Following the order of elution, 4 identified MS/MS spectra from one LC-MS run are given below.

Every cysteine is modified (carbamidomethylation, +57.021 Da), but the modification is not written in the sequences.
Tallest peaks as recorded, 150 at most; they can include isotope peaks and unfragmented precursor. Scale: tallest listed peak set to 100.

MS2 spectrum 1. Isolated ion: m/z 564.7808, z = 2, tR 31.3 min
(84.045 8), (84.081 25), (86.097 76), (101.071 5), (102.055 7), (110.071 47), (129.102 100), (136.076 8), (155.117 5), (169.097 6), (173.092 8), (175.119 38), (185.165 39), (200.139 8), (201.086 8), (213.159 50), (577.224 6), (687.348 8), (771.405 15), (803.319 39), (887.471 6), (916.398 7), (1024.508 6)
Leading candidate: IVLPEGDDDR
Chance of being right: 0.90
Intensity explained: 51%; Backbone bonds with an ion: 4 of 9; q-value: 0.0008; Order not fixed by the main ion series: I1-V2, P4-E5, G6-D9
Assigned peaks:
  86.10 immonium L/I
  213.16 b2
  803.32 y7
  185.17 a2
  175.12 y1
  84.05 immonium E-H2O
  102.06 immonium E
  916.40 y8
  577.22 y5

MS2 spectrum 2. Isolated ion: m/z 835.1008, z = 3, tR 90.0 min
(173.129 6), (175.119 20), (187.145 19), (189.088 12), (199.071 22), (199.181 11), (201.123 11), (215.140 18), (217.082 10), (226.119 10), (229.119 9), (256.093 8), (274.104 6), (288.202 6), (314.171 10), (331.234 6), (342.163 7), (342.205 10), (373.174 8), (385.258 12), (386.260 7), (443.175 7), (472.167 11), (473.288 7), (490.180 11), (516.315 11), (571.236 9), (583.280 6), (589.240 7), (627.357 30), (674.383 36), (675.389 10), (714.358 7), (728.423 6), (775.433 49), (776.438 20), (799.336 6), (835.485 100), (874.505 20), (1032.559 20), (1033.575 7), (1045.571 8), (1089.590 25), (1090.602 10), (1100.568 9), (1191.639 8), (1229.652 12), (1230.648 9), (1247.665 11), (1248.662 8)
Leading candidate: DTDGTVDILVAGVGTGGTVTGTGQALK
Chance of being right: 0.90
Intensity explained: 55%; Backbone bonds with an ion: 11 of 26; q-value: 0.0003; Order not fixed by the main ion series: D1-T2, D3-T5, D7-V13, G14-T15, G17-T18, G21-T22, G23-Q24, A25-K27
Assigned peaks:
  775.43 y8
  674.38 y7
  1089.59 y12
  199.07 b2-H2O
  874.51 y9
  776.44 y8+i
  1032.56 y11
  1229.65 y14-H2O
  189.09 a2
  490.18 b5
  1247.67 y14
  516.32 y5
  201.12 TV internal
  472.17 b5-H2O
  217.08 b2
  1090.60 y12+i
  342.21 DIL internal
  675.39 y7+i
  1230.65 y14-H2O+i
  229.12 DI internal
  571.24 b6-H2O
  1248.66 y14+i
  256.09 TDG-H2O internal
  373.17 DGTV internal
  589.24 b6
  799.34 b8-H2O
  173.13 TV-CO internal
  331.23 y3
  274.10 TDG internal

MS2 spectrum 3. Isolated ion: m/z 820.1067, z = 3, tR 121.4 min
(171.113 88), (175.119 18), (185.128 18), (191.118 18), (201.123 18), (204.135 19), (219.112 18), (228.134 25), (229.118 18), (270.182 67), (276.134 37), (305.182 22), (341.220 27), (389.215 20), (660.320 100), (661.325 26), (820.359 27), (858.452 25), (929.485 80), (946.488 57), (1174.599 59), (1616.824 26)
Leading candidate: IGVAFQLLDDVIDLSAKPEETGK
Chance of being right: 0.90
Intensity explained: 74%; Backbone bonds with an ion: 8 of 22; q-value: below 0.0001; Order not fixed by the main ion series: I1-G2, F5-I12, D13-L14, S15-K17, P18-E20, G22-K23
Assigned peaks:
  660.32 y6
  171.11 b2
  270.18 b3
  1174.60 y11
  946.49 y9
  276.13 FQ internal
  341.22 b4
  661.33 y6+i
  228.13 GVA internal
  305.18 y3
  204.14 y2
  219.11 AF internal
  201.12 LS internal
  229.12 LD internal
  191.12 AF-CO internal

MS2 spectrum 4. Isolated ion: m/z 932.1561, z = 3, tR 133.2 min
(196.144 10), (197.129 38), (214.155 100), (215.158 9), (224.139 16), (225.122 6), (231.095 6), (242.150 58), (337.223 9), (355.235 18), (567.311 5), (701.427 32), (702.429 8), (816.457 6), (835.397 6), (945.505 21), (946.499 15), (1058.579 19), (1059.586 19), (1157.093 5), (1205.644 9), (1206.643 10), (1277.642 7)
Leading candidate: QILQGDDIADRVQHFIEDAISGVVR
Chance of being right: 0.90
Intensity explained: 79%; Backbone bonds with an ion: 7 of 24; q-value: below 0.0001; Order not fixed by the main ion series: Q1-I2, Q4-H14, A19-R25
Assigned peaks:
  214.16 a2
  242.15 b2
  701.43 y7
  945.51 y9
  1059.59 y10+i
  1058.58 y10
  355.24 b3
  224.14 b2-H2O
  1206.64 y11+i
  215.16 a2+i
  337.22 b3-H2O
  1205.64 y11
  702.43 y7+i
  816.46 y8
  225.12 b2-NH3

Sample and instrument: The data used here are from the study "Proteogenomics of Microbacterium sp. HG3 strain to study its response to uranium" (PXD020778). The sample was sourced from Microbacterium sp. Conditions of this sample: strain: HG3. Digestion enzyme: trypsin. What were the spectra measured on? Q Exactive HF.